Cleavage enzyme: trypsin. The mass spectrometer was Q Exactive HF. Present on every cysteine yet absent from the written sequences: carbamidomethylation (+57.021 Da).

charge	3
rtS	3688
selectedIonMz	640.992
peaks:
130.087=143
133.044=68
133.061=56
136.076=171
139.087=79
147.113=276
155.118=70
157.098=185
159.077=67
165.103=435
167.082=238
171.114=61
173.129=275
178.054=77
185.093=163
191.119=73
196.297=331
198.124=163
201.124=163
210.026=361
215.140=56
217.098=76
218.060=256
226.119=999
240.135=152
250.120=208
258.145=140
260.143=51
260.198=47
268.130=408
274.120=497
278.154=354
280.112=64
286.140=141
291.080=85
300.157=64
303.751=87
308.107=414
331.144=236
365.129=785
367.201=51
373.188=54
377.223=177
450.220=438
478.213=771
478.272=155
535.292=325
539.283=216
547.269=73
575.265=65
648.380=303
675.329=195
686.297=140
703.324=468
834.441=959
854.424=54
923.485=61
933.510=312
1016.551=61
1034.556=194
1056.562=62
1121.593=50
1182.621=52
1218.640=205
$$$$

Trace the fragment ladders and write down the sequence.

The precursor m/z of 640.992 at charge 3+ translates to a neutral mass of 1919.954 Da.

Beginning at water plus a proton (19.018), read the y ions from the C-terminus:
y1 147.113: +128.095 = K
y2 278.154: +131.041 = M
y3 377.223: +99.069 = V
y4 478.272: +101.049 = T
y5 535.292: +57.020 = G
y6 648.380: +113.088 = L/I
y? 834.441: +186.061 = possibly W, or A + D, or E + G (order not shown)
y? 933.510: +99.069 = V
y? 1034.556: +101.046 = T
y? 1121.593: +87.037 = S
y? 1218.640: +97.047 = P
Remainder from the last y ion to MH+: 702.32 = unidentified residues

b series, read from the N-terminus, beginning at a proton (1.007):
b2 308.107: +307.100 = possibly C(+57.02) + F (order not shown)
b3 365.129: +57.022 = G
b4 478.213: +113.084 = L/I
b5 575.265: +97.052 = P
b6 703.324: +128.059 = Q

These singly charged ions give only part of the sequence: {307.100}GLPQPSTV{186.061}LGTVMK. Leu and Ile weigh the same, so both are written L.

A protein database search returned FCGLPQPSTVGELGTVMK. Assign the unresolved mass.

307.100 Da is FC[Carbamidomethyl], whose residues add up to 307.099.
186.061 Da is GE, whose residues add up to 186.064.
The peptide's calculated mass is 1919.949 Da.

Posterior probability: 0.99
Assigned peaks:
PQ internal 226.119
y8 834.441
b3 365.129
b4 478.213
b6 703.324
a4 450.220
b2 308.107
PST-H2O internal 268.130
y2 278.154
y5 535.292
y9 933.510
y6 648.380
y1 147.113
TV-CO internal 173.129
CG internal 218.060
PS-H2O internal 167.082
CGL internal 331.144
y12 1218.640
a6 675.329
y10 1034.556
VG internal 157.098
y3 377.223
PQ-CO internal 198.124
PS internal 185.093
TV internal 201.124
y4 478.272
TVG-H2O internal 240.135
y1-NH3 130.087
PST internal 286.140
b6-NH3 686.297
TVG internal 258.145
a5 547.269
imm(C(cam)) 133.044
GT internal 159.077
b5 575.265
GEL internal 300.157
a2 280.112
y10-H2O 1016.551
GL internal 171.114
y2-H2O 260.143
y11 1121.593